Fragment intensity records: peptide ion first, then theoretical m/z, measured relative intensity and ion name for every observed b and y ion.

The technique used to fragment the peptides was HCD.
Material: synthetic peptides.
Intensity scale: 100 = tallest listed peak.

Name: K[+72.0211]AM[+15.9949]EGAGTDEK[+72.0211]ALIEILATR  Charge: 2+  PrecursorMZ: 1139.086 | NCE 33
175.119:26 <y1>
272.160:48 <b2>
276.167:18 <y2>
347.204:44 <y3>
419.196:53 <b3>
460.288:57 <y4>
548.238:13 <b4>
573.372:55 <y5>
605.260:10 <b5>
676.297:8 <b6>
702.414:79 <y6>
733.319:4 <b7>
815.499:55 <y7>
834.366:2 <b8>
928.583:58 <y8>
949.393:3 <b9>
999.620:74 <y9>
1078.436:5 <b10>
1199.736:46 <y10>
1278.552:1 <b11>
1328.778:52 <y11>
1349.589:2 <b12>
1443.805:52 <y12>
1462.673:2 <b13>
1544.853:30 <y13>
1601.875:100 <y14>
1672.912:34 <y15>
1729.933:59 <y16>
1858.976:23 <y17>

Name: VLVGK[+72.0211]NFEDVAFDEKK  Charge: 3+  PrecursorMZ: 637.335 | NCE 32
147.113:21 <y1>
213.160:100 <b2>
260.142:1 <y4^2>
275.208:12 <y2>
285.186:1 <b5^2>
312.228:5 <b3>
333.676:3 <y5^2>
369.250:2 <b4>
404.250:16 <y3>
415.742:1 <b7^2>
418.729:4 <y7^2>
476.243:4 <y8^2>
519.277:20 <y4>
569.366:1 <b5>
614.298:1 <y10^2>
666.346:21 <y5>
671.320:1 <y11^2>
683.409:5 <b6>
696.364:1 <b12^2>
737.383:34 <y6>
753.877:2 <b13^2>
771.378:5 <y12^2>
799.888:17 <y13^2>
830.477:4 <b7>
836.451:13 <y7>
849.423:35 <y14^2>
905.965:2 <y15^2>
951.478:13 <y8>
959.520:1 <b8>
1074.547:6 <b9>
1227.589:8 <y10>
1341.632:9 <y11>
1598.770:1 <y13>

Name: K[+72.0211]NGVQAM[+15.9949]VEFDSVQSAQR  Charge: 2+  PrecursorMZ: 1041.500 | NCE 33
175.119:67 <y1>
303.178:21 <y2>
315.166:74 <b2>
372.188:100 <b3>
374.215:20 <y3>
461.247:30 <y4>
471.256:42 <b4>
589.305:48 <y5>
599.315:8 <b5>
688.374:13 <y6>
775.406:86 <y7>
890.433:36 <y8>
1037.501:45 <y9>
1166.544:70 <y10>
1265.612:50 <y11>
1412.647:22 <y12>
1483.685:11 <y13>
1611.743:10 <y14>

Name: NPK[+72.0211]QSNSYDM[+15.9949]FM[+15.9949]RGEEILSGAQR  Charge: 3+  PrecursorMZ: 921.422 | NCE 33
175.119:64 <y1>
212.103:17 <b2>
412.219:60 <b3>
431.236:12 <y4>
518.268:11 <y5>
530.275:14 <y10^2>
540.278:17 <b4>
608.326:9 <y11^2>
631.352:12 <y6>
744.436:11 <y7>
828.895:25 <y14^2>
873.479:13 <y8>
886.409:11 <y15^2>
967.940:13 <y16^2>
1011.456:23 <y17^2>
1059.543:18 <y10>
1068.478:11 <y18^2>
1111.994:100 <y19^2>
1176.023:47 <y20^2>
1276.081:12 <y21^2>

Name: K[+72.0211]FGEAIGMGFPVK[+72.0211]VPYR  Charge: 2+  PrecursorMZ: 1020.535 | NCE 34
175.119:44 <y1>
348.192:20 <b2>
405.213:23 <b3>
435.235:61 <y3>
534.256:15 <b4>
534.303:19 <y4>
734.420:14 <y5>
930.541:67 <y7>
1077.609:16 <y8>
1134.631:57 <y9>
1265.671:13 <y10>
1322.693:100 <y11>
1435.777:43 <y12>
1506.814:19 <y13>
1635.856:11 <y14>
1692.878:18 <y15>

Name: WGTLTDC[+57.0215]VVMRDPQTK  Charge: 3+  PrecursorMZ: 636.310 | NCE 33
147.113:24 <y1>
244.108:15 <b2>
248.160:27 <y2>
345.156:12 <b3>
376.219:2 <y3>
438.224:7 <y7^2>
473.272:100 <y4>
487.758:4 <y8^2>
537.292:2 <y9^2>
588.299:4 <y5>
617.308:15 <y10^2>
674.821:13 <y11^2>
725.345:31 <y12^2>
744.400:10 <y6>
781.887:14 <y13^2>
832.411:11 <y14^2>
860.921:28 <y15^2>
875.440:19 <y7>
974.509:18 <y8>
1073.577:8 <y9>
1233.608:8 <y10>
1348.635:7 <y11>
1449.682:9 <y12>

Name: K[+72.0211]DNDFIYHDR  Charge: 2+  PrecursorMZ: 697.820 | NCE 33
175.119:42 <y1>
290.146:22 <y2>
316.150:33 <b2>
425.714:2 <y6^2>
427.205:48 <y3>
430.193:16 <b3>
483.227:1 <y7^2>
540.249:5 <y8^2>
545.220:29 <b4>
590.268:100 <y4>
597.762:3 <y9^2>
692.289:9 <b5>
703.352:47 <y5>
805.373:3 <b6>
850.421:58 <y6>
965.448:26 <y7>
1079.490:58 <y8>
1105.495:2 <b8>
1194.517:53 <y9>
1220.522:2 <b9>

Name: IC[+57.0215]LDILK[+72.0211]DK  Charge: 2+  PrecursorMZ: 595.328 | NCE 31
147.113:17 <y1>
262.140:17 <y2>
344.716:1 <y5^2>
402.229:1 <y6^2>
458.771:1 <y7^2>
462.256:46 <y3>
538.786:1 <y8^2>
575.340:44 <y4>
615.317:1 <b5>
688.424:33 <y5>
803.451:68 <y6>
916.535:100 <y7>
1043.544:1 <b8>
1076.566:1 <y8>

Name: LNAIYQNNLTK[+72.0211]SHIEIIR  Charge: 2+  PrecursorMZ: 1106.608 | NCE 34
175.119:23 <y1>
228.134:59 <b2>
288.203:8 <y2>
299.171:100 <b3>
401.287:13 <y3>
412.255:10 <b4>
530.330:19 <y4>
643.414:13 <y5>
703.377:3 <b6>
755.423:2 <y12^2>
780.473:17 <y6>
819.452:2 <y13^2>
867.505:33 <y7>
900.984:7 <y14^2>
931.463:3 <b8>
957.526:2 <y15^2>
1067.621:20 <y8>
1168.668:43 <y9>
1281.753:16 <y10>
1395.795:16 <y11>
1509.838:30 <y12>
1637.897:21 <y13>
1800.960:23 <y14>
1811.929:2 <b15>
1914.044:2 <y15>

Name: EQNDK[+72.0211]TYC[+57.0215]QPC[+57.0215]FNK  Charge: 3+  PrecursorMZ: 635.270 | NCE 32
131.081:12 <y2^2>
147.113:100 <y1>
261.156:65 <y2>
394.675:8 <b6^2>
408.224:61 <y3>
477.202:3 <y7^2>
487.178:18 <b4>
568.255:29 <y4>
687.294:31 <b5>
788.342:53 <b6>
879.348:9 <b13^2>
951.405:24 <b7>
1116.460:4 <y8>

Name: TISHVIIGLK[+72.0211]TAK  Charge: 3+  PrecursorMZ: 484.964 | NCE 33
147.113:36 <y1>
215.139:38 <b2>
218.150:14 <y2>
302.171:8 <b3>
319.198:29 <y3>
439.230:34 <b4>
519.314:47 <y4>
538.298:67 <b5>
619.877:6 <y11^2>
632.398:10 <y5>
651.382:34 <b6>
689.419:100 <y6>
802.503:52 <y7>
915.587:30 <y8>
1014.656:25 <y9>